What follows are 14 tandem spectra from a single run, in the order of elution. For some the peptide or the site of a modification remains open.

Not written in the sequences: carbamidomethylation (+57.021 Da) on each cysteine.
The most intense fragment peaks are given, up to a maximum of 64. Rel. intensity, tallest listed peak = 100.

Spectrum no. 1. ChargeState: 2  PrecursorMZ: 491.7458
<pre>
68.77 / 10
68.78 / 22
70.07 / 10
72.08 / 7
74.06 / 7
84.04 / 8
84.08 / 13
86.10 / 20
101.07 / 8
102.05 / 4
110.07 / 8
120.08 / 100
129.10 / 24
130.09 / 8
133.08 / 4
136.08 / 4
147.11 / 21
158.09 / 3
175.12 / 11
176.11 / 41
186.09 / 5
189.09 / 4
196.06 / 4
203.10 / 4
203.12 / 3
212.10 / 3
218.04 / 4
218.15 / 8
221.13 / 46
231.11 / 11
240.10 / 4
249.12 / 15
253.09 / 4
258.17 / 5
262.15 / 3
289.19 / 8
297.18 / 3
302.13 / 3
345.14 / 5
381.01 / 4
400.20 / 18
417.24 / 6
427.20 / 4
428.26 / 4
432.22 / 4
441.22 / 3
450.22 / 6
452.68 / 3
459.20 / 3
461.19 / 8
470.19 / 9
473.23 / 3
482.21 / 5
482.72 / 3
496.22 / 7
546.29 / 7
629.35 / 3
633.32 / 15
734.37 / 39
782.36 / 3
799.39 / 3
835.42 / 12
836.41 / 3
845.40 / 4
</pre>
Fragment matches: 74.06 Imm-T, 84.04 Imm-E-H2O, 84.08 Imm-K-NH3, 101.07 Imm-Q, 102.05 Imm-E, 120.08 Imm-F, 129.10 y1-H2O, 130.09 y1-NH3, 147.11 y1, 189.09 int. TS, 203.10 int. TT, 218.15 y2, 221.13 a2, 231.11 b2-H2O, 249.12 b2, 289.19 y3, 345.14 int. SEQ, 417.24 y4, 546.29 y5, 633.32 y6, 734.37 y7, 835.42 y8
Shortlist:
  FTTSEQAAK | almost certain, 99%
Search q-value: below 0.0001
Protein: Heterogeneous nuclear ribonucleoprotein L (hnrnpl, Q7ZW09)
Position in protein: 432-440
Species: Danio rerio
Measured neutral mass: 981.477 Da

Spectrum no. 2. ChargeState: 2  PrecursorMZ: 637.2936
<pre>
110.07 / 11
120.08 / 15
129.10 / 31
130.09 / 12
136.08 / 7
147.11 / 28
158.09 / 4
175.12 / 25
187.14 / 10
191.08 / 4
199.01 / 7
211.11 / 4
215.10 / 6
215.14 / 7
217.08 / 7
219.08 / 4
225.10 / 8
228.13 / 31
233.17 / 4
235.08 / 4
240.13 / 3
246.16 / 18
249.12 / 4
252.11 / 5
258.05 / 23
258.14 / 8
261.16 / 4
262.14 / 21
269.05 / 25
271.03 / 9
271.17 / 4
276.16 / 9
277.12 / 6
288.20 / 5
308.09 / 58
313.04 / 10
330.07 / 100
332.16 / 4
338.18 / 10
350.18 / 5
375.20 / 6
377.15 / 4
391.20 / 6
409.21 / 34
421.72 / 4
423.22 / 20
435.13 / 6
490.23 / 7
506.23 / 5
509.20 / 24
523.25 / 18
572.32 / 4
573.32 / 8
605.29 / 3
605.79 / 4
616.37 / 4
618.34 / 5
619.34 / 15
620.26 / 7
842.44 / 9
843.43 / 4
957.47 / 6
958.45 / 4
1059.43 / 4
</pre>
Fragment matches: 110.07 Imm-H, 136.08 Imm-Y, 158.09 y1-NH3, 175.12 y1, 187.14 a2, 215.14 b2, 338.18 y2, 1059.43 y8
Shortlist:
  TINDHEEPYR | highly likely, 90%
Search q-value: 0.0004
Protein: Dystonin isoform X1 (dst, A0AC58H3I4)
Position in protein: 5480-5489
Species: Danio rerio
Measured neutral mass: 1272.573 Da

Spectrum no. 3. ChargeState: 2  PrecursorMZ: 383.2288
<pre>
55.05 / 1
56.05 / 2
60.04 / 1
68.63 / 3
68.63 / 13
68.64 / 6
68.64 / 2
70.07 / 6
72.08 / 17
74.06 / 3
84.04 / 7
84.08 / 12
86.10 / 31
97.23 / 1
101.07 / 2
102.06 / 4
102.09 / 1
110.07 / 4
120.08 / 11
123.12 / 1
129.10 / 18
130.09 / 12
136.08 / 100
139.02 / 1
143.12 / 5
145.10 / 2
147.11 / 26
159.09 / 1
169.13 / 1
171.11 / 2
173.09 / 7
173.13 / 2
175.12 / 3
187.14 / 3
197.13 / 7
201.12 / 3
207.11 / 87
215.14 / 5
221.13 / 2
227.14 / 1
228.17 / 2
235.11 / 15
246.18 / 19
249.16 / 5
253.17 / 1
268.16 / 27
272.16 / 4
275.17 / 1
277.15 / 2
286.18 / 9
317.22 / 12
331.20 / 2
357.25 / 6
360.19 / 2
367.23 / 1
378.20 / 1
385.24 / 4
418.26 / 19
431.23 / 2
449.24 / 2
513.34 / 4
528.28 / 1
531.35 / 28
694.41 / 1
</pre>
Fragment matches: 72.08 Imm-V, 74.06 Imm-T, 84.08 Imm-K-NH3, 86.10 Imm-L/I, 129.10 y1-H2O, 130.09 y1-NH3, 136.08 Imm-Y, 143.12 int. AV-CO, 145.10 int. TA-CO, 147.11 y1, 171.11 int. AV, 173.09 int. TA, 187.14 int. LT-CO, 197.13 int. LT-H2O, 201.12 y4-NH3 2+, 207.11 a2, 215.14 int. LT, 228.17 y2-H2O, 235.11 b2, 246.18 y2, 249.16 int. YL-CO, 268.16 int. LTA-H2O, 272.16 int. TAV, 277.15 int. YL, 286.18 int. LTA, 317.22 y3, 360.19 int. YLT-H2O, 378.20 int. YLT, 385.24 int. LTAV, 418.26 y4, 431.23 b4-H2O, 449.24 b4, 513.34 y5-H2O, 531.35 y5, 694.41 y6
Shortlist:
  AYLTAVK | almost certain, 99%
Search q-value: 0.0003
Protein: Myc box-dependent-interacting protein 1 (bin1a, A0A8M3B2G2)
Position in protein: 68-74
Species: Danio rerio
Measured neutral mass: 764.443 Da

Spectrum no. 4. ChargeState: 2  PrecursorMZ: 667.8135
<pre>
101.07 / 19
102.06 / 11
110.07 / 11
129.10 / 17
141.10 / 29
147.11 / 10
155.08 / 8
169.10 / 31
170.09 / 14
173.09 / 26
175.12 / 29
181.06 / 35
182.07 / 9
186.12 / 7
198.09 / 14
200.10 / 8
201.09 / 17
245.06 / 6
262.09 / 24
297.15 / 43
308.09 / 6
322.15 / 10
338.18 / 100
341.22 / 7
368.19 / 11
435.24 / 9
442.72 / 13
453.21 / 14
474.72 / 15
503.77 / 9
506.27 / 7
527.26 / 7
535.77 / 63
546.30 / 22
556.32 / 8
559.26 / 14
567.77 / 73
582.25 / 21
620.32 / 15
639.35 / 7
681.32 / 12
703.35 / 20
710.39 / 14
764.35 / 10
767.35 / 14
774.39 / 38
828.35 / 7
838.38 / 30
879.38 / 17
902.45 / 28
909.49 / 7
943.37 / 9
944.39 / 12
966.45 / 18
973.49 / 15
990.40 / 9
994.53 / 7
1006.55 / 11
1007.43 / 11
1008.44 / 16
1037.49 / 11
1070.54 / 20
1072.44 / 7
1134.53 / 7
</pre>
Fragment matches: 101.07 Imm-Q, 102.06 Imm-E, 173.09 a2, 175.12 y1, 201.09 b2, 297.15 int. PAQ, 322.15 y2, 368.19 int. PAQA, 435.24 y3, 506.27 y4, 535.77 y10-CH4SO 2+, 556.32 y5-CH4SO, 559.26 y10-NH3 2+, 567.77 y10 2+, 620.32 y5, 703.35 y6-CH4SO, 767.35 y6, 774.39 y7-CH4SO, 838.38 y7, 902.45 y8-CH4SO, 966.45 y8, 973.49 y9-CH4SO, 1037.49 y9, 1070.54 y10-CH4SO, 1134.53 y10
Shortlist:
  AEPAQAM(+15.99)NALM(+15.99)R | almost certain, 99%
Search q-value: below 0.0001
Measured neutral mass: 1333.612 Da

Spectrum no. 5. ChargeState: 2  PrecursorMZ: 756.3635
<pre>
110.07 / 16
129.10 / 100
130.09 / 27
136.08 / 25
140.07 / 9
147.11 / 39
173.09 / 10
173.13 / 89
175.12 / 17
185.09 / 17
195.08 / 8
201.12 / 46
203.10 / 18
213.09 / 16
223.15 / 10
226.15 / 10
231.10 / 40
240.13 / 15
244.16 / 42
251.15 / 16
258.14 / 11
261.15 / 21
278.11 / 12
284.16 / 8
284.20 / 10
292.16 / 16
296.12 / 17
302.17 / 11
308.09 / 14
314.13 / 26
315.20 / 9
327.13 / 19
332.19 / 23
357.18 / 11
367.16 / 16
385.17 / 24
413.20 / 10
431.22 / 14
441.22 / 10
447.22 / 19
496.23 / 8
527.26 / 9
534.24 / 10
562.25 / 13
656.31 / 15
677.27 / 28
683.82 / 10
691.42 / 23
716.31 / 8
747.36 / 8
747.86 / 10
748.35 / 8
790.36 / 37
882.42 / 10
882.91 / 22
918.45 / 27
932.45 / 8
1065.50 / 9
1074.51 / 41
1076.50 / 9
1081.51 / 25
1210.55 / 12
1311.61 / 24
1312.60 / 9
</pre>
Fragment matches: 129.10 y1-H2O, 130.09 y1-NH3, 136.08 Imm-Y, 147.11 y1, 173.13 a2, 201.12 b2, 203.10 int. TE-CO, 213.09 int. TE-H2O, 231.10 int. TE, 258.14 y2-NH3, 284.16 b3-H2O, 292.16 int. YK, 302.17 b3, 332.19 y3, 413.20 b4-H2O, 431.22 b4, 447.22 y4, 562.25 y5, 656.31 y11 2+, 677.27 y6, 747.36 precursor-H2O 2+, 747.86 precursor-NH3 2+, 790.36 y7, 918.45 y8, 1065.50 b9, 1081.51 y9, 1210.55 y10, 1311.61 y11
Shortlist:
  TVTEYKIDDDGQK | almost certain, 99%
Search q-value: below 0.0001
Protein: Eukaryotic translation initiation factor 3 subunit G (eif3g, Q6DRC4)
Position in protein: 39-51
Species: Danio rerio
Measured neutral mass: 1510.712 Da

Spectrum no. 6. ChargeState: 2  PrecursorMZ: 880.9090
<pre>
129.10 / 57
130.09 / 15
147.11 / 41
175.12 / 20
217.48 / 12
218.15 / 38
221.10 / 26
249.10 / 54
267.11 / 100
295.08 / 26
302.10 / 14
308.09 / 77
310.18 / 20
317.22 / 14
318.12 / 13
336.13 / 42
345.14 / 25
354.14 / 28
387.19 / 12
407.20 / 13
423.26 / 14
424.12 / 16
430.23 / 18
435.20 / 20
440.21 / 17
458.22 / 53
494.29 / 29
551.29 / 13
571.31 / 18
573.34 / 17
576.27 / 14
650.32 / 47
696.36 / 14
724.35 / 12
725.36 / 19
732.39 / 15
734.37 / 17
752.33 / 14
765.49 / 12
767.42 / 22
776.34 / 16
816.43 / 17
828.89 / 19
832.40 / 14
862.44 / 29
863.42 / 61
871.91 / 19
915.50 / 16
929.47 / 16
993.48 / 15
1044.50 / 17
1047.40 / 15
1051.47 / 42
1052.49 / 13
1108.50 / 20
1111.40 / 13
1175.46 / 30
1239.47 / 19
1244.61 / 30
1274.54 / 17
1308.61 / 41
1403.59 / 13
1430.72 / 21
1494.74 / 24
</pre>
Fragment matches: 129.10 y1-H2O, 130.09 y1-NH3, 147.11 y1, 218.15 y2, 249.10 b2-H2O, 267.11 b2, 317.22 y3, 336.13 b3-H2O, 354.14 b3, 435.20 b4-H2O, 440.21 y8 2+, 732.39 y7, 871.91 precursor-H2O 2+, 929.47 y9-CH4SO, 993.48 y9, 1044.50 y10-CH4SO, 1108.50 y10, 1244.61 y12-CH4SO, 1308.61 y12, 1430.72 y14-CH4SO, 1494.74 y14
Shortlist:
  EHSVSLDNM(+15.99)SAEQVAK | almost certain, 99%
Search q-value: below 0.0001
Protein: NADH dehydrogenase [ubiquinone] 1 alpha subcomplex subunit 2 (ndufa2, Q4VBI5)
Position in protein: 76-91
Species: Danio rerio
Measured neutral mass: 1759.803 Da

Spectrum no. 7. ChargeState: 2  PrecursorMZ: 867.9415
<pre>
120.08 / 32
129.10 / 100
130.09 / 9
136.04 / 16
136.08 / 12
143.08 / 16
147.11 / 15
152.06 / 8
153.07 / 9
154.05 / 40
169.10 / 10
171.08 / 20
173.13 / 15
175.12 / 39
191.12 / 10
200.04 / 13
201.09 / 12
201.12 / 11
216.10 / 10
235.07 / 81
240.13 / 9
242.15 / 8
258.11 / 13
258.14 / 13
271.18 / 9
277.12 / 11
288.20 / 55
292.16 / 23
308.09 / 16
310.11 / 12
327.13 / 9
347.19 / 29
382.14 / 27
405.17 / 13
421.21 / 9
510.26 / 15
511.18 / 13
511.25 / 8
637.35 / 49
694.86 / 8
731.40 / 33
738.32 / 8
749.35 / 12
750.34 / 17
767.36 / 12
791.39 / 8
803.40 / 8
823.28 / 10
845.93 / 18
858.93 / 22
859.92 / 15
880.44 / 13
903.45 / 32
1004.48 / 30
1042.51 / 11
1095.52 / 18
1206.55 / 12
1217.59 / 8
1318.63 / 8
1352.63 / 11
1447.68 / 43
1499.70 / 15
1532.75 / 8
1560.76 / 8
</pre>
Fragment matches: 136.08 Imm-Y, 175.12 y1, 240.13 b2, 242.15 int. GLA, 271.18 y2-NH3, 288.20 y2, 731.40 y6, 858.93 precursor-H2O 2+, 903.45 b8, 1004.48 b9, 1447.68 b13, 1560.76 b14
Shortlist:
  (-17.03)-QKCYGLAVTSLDQLR | about even, 40%
  anything else | about even, 60%
Measured neutral mass: 1733.868 Da

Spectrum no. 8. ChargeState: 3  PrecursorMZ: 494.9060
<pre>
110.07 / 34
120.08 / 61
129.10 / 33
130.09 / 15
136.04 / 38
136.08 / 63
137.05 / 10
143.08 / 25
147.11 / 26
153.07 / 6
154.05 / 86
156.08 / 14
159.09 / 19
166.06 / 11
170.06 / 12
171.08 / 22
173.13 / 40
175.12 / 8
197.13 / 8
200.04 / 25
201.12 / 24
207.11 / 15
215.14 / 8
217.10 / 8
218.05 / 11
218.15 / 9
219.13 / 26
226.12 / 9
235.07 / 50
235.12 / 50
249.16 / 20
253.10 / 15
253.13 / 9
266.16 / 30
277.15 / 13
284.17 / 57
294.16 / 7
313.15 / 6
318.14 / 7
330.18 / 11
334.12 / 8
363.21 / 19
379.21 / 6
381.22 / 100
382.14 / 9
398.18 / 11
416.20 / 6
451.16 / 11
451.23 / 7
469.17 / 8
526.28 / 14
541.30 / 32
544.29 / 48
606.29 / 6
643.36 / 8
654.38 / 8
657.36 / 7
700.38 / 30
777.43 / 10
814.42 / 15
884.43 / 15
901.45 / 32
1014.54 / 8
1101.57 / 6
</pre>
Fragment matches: 110.07 Imm-H, 120.08 Imm-F, 129.10 y1-H2O, 130.09 y1-NH3, 136.08 Imm-Y, 147.11 y1, 171.08 b2-CH4SO, 173.13 int. SL-CO, 201.12 int. SL, 235.07 b2, 266.16 y2-H2O, 284.17 y2, 318.14 b3-CH4SO, 363.21 y3-H2O, 381.22 y3, 382.14 b3, 398.18 int. YPH, 451.16 b4-H2O, 451.23 y8 2+, 469.17 b4, 526.28 y4-H2O, 544.29 y4, 643.36 y5, 700.38 y6, 814.42 y7, 884.43 y8-NH3, 901.45 y8, 1014.54 y9, 1101.57 y10
Shortlist:
  SM(+15.99)FSLSNGVYPHK | almost certain, 99%
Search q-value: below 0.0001
Protein: Large ribosomal subunit protein eL6 (rpl6, Q567N5)
Position in protein: 250-262
Species: Danio rerio
Measured neutral mass: 1481.696 Da

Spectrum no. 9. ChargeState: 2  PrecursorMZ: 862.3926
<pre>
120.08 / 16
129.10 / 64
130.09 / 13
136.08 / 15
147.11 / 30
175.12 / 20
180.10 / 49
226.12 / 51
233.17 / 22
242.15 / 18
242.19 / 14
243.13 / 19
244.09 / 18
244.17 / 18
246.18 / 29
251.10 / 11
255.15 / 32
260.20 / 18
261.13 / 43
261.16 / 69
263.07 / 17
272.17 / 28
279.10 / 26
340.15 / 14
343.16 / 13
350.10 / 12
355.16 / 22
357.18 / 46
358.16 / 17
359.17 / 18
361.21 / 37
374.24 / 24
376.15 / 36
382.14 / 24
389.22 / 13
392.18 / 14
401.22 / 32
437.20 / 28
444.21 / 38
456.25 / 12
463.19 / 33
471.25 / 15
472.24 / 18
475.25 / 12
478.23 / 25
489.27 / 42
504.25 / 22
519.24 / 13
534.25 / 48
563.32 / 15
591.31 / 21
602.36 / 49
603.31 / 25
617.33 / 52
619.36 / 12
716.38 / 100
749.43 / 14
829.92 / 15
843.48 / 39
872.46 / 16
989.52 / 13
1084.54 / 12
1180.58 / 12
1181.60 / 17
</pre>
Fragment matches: 120.08 Imm-F, 175.12 y1, 226.12 b3-H2O, 401.22 y3, 716.38 y6, 872.46 y8, 1084.54 y10-CH4SO
Shortlist:
  AATNAM(+15.99)EM(+15.99)GVPAFPER | highly likely, 90%
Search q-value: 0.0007
Protein: Staphylococcal nuclease domain-containing protein 1 (snd1, Q7ZT42)
Position in protein: 426-441
Species: Danio rerio
Measured neutral mass: 1722.771 Da

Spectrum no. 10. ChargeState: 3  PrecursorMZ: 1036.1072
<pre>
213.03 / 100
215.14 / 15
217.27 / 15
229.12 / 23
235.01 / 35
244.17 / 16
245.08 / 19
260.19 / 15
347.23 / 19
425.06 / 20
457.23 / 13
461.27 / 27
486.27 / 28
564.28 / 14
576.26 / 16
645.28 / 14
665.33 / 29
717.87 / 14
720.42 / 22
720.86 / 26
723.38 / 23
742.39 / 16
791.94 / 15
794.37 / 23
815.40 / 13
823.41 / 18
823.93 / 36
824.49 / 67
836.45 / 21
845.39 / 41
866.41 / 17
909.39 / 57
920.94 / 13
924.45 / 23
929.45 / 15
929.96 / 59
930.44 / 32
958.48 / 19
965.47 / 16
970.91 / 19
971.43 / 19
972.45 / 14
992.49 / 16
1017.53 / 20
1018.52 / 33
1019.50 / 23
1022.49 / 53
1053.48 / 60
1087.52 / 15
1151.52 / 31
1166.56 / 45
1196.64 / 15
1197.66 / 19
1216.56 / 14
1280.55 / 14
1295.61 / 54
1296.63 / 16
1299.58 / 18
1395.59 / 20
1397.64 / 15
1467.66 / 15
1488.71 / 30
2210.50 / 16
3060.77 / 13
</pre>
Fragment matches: 229.12 b2, 486.27 b4, 564.28 y4, 576.26 y9 2+, 665.33 y5, 794.37 y6, 845.39 y7-CH4SO, 909.39 y7, 924.45 b8, 958.48 y8-CH4SO, 1022.49 y8, 1053.48 b9, 1087.52 y9-CH4SO, 1151.52 y9, 1166.56 b10, 1216.56 y10-CH4SO, 1280.55 y10, 1295.61 b11, 1395.59 y11, 1467.66 b13
Shortlist:
  VETRPPEDEIEGDDEDEELDETM(+15.99)LER | almost certain, 99%
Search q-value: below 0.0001
Protein: Mitochondrial import receptor subunit TOM22 homolog (tomm22, Q6IQJ1)
Position in protein: 14-39
Species: Danio rerio
Measured neutral mass: 3105.300 Da

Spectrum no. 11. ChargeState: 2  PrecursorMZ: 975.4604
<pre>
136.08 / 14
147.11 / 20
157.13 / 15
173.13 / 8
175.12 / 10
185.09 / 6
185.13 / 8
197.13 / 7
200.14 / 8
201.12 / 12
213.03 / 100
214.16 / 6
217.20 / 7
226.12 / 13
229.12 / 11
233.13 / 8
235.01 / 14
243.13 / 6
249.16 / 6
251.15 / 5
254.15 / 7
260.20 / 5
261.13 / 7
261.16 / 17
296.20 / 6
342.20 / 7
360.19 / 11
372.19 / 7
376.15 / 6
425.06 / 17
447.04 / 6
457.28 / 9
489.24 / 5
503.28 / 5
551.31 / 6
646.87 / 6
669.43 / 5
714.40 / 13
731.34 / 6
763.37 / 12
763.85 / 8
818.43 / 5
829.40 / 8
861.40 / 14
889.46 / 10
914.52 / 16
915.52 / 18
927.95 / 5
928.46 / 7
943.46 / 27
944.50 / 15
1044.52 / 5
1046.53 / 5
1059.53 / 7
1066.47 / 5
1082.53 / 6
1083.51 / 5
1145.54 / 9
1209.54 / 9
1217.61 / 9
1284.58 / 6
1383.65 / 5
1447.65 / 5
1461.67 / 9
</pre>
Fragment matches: 147.11 y1, 201.12 a2, 229.12 b2, 261.16 y2, 342.20 b3, 372.19 y3-H2O, 376.15 int. DLM(+15.99), 489.24 b4, 503.28 y4, 731.34 y13 2+, 829.40 y15-CH4SO 2+, 861.40 y15 2+, 943.46 precursor-CH4SO 2+, 944.50 y8, 1059.53 y9, 1217.61 y11, 1447.65 b13, 1461.67 y13
Shortlist:
  LDLM(+15.99)DEGTDARDVLENK | almost certain, 99%
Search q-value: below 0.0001
Protein: Dynamin-2 isoform X1 (dnm3b, A0AC58H7K5)
Position in protein: 207-223
Species: Danio rerio
Measured neutral mass: 1948.906 Da

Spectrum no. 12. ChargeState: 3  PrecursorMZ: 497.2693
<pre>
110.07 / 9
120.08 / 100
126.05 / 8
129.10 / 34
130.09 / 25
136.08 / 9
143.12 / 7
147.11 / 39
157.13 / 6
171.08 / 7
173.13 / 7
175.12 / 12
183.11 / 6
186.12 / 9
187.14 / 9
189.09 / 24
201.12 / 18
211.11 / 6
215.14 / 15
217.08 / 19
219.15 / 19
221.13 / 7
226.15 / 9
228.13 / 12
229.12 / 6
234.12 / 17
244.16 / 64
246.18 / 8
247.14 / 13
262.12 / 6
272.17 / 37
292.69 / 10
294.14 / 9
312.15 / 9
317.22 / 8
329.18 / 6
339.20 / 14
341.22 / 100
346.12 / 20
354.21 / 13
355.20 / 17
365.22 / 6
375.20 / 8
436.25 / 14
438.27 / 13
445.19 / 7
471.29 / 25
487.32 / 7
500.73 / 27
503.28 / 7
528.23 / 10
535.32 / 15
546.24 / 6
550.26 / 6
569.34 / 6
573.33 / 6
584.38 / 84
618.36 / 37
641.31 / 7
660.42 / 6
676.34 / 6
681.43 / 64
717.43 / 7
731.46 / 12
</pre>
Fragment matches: 120.08 Imm-F, 129.10 y1-H2O, 130.09 y1-NH3, 147.11 y1, 189.09 a2, 217.08 b2, 226.15 y2-H2O, 244.16 y2, 329.18 int. TLN, 346.12 b3, 354.21 y3-H2O, 355.20 y3-NH3, 375.20 int. FVQ, 445.19 b4, 471.29 y4, 528.23 b5-H2O, 546.24 b5, 618.36 y5, 641.31 b6-H2O, 717.43 y6
Shortlist:
  SEEVTLNVFVQPK | almost certain, 99%
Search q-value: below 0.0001
Protein: Neural cell adhesion molecule 1a isoform X1 (ncam1a, A0AB32TEP5)
Position in protein: 291-303
Species: Danio rerio
Measured neutral mass: 1488.786 Da

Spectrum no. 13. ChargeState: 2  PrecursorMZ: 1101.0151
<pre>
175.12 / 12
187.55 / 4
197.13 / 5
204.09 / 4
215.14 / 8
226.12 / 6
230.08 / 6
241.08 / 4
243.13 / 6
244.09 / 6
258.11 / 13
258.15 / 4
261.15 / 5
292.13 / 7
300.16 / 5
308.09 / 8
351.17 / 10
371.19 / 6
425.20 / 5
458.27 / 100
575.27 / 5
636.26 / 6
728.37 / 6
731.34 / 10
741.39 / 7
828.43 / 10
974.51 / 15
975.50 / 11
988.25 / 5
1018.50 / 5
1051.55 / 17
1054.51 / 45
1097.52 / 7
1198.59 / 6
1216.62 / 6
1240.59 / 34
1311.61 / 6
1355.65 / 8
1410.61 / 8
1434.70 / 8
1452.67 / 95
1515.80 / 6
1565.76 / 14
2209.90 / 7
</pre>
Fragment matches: 175.12 y1, 215.14 int. EL-CO, 243.13 int. EL, 258.11 int. QE, 292.13 int. YQ, 371.19 int. QEL, 458.27 y4, 636.26 b6, 731.34 b7-H2O, 741.39 y7, 828.43 y8, 1054.51 y10, 1240.59 y11, 1452.67 y13, 1565.76 y14
Shortlist:
  ASGYQELPDWPESAPDPSVR | highly likely, 90%
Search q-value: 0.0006
Protein: AP-3 complex subunit beta-2 isoform X1 (ap3b2, A0AC58IX37)
Position in protein: 684-703
Species: Danio rerio
Measured neutral mass: 2200.016 Da

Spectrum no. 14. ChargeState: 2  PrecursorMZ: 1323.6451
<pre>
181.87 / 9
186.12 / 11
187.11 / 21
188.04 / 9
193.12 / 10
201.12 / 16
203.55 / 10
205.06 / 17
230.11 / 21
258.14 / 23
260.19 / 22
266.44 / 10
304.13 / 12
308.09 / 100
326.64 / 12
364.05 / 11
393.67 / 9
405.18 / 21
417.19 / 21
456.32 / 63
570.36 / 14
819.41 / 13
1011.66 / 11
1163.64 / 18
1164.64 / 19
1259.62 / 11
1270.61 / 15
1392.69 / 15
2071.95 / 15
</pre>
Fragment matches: 201.12 b2, 258.14 b3, 260.19 y2, 304.13 int. VGM(+15.99), 405.18 b4, 456.32 y4, 570.36 y5, 1163.64 y10, 1164.64 y10 isotope, 2071.95 y18
Shortlist:
  TVGM(+15.99)VAGDEESYEVFADIFNPVIK | highly likely, 90%
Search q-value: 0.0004
Protein: Creatine kinase U-type, mitochondrial (ckmt1, Q7ZUN7)
Position in protein: 105-128
Species: Danio rerio
Measured neutral mass: 2645.276 Da

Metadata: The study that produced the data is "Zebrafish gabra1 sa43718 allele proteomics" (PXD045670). Sample organism: Danio rerio. The sample: material: whole brain homogenate. Digestion was done with trypsin. MS/MS acquired on Q Exactive.